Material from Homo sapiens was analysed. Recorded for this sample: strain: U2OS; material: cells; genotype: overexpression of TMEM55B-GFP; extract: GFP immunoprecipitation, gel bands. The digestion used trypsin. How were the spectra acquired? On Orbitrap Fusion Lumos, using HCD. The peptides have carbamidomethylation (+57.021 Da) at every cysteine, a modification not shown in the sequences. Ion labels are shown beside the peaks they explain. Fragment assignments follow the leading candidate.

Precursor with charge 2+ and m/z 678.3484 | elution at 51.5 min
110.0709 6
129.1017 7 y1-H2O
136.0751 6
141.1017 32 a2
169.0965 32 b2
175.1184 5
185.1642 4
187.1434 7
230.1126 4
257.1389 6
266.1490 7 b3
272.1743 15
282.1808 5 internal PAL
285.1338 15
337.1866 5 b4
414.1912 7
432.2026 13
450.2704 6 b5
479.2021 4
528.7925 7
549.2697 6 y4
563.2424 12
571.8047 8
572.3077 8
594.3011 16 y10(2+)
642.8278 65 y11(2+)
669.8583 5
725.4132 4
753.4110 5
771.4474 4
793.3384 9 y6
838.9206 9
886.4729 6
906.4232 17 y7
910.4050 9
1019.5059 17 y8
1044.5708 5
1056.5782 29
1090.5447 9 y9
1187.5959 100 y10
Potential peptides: {"APPALIDECIEK": 0.99}
Chemical formula: C59H98N14O20S
Monoisotopic mass: 1354.6803 Da
Intensity explained: 62%
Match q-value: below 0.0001
Order not fixed by the main ion series: D7-E8, C9-K12